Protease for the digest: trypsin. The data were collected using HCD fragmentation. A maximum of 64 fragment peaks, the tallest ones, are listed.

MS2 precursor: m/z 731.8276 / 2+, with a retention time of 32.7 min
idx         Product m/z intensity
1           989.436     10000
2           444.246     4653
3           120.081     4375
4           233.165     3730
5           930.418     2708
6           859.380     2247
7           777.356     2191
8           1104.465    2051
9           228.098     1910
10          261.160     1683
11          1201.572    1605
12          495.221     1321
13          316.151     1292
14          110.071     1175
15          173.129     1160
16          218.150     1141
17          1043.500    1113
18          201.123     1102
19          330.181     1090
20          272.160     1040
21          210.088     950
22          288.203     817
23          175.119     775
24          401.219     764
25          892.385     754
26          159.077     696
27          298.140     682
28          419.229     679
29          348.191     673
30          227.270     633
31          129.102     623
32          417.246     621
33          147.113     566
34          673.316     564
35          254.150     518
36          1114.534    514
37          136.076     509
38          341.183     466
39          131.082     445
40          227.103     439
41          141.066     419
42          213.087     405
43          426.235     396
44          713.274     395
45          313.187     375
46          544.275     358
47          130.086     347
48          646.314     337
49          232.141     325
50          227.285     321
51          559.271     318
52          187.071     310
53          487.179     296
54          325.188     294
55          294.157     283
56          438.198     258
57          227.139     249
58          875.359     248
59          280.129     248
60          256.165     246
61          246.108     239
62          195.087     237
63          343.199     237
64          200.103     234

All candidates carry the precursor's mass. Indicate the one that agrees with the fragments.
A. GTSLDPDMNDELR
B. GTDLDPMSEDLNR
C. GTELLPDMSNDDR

Result: A, GTSLDPDMNDELR. Matching b and y ions: 11 for A, 3 for B and 2 for C.

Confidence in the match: high
Peak annotations: 175.119 is y1, 288.203 is y2, 417.246 is y3, 646.314 is y5, 777.356 is y6, 892.385 is y7, 989.436 is y8, 495.221 is y8²⁺, 1104.465 is y9, 159.077 is b2, 246.108 is b3, 875.359 is y7-NH3, 141.066 is b2-H2O, 228.098 is b3-H2O, 341.183 is b4-H2O, 131.082 is a2, 298.140 is SLD-H2O internal, 316.151 is SLD internal